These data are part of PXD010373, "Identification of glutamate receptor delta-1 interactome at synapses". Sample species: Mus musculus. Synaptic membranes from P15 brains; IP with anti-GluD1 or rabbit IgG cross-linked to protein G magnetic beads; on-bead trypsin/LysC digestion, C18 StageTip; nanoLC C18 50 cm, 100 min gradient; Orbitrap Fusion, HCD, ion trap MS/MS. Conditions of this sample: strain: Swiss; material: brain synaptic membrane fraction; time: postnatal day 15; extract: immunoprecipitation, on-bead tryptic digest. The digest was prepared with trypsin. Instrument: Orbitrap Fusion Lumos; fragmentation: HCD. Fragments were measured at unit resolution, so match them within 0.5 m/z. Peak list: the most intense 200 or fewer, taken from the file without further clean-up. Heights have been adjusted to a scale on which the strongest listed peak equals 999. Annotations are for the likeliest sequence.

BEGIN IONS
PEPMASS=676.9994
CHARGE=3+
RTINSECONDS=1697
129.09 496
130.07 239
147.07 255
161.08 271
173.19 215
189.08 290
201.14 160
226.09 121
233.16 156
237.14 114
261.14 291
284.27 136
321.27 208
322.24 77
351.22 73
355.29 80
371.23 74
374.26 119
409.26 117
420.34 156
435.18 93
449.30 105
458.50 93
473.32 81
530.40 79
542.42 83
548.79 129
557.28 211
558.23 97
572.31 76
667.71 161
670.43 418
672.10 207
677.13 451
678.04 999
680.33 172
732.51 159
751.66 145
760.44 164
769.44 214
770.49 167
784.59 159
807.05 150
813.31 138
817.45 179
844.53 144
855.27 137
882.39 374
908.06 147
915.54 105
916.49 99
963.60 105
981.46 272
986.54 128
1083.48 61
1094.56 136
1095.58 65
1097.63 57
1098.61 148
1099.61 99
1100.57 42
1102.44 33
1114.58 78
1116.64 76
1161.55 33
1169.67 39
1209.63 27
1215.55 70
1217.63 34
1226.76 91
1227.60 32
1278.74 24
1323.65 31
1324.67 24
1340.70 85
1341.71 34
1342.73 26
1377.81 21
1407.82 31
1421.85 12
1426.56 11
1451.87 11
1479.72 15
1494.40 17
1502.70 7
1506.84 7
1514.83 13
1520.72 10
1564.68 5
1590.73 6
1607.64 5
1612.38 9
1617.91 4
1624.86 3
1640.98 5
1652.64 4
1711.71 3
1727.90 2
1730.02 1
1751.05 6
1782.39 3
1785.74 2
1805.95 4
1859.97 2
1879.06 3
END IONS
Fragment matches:
129.09 → y1-H2O
670.43 → y6
189.08 → b2
161.08 → a2
147.07 → y1
769.44 → y7
557.28 → y5
321.27 → y3
680.33 → b13++
420.34 → y4
807.05 → y15++
1098.61 → y10
855.27 → b16++ or y16-H2O++
1099.61 → y10 isotope
558.23 → y5 isotope
1226.76 → y11
1340.70 → y12
572.31 → b11-H2O++
1341.71 → y12 isotope
1161.55 → b11
1227.60 → y11 isotope
1323.65 → y12-NH3
1209.63 → y11-NH3
1324.67 → y12-NH3 isotope
1727.90 → y16
Peptide candidates: {"TSLDGSQNQDDVVLHVSSK": 0.99}
Modifications: none
Molecular formula: C83H137N25O34
Calculated monoisotopic mass: 2027.9760 Da
Share of listed intensity explained: 32%
Bond coverage: 13 of 18
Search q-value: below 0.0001
Organism: Mus musculus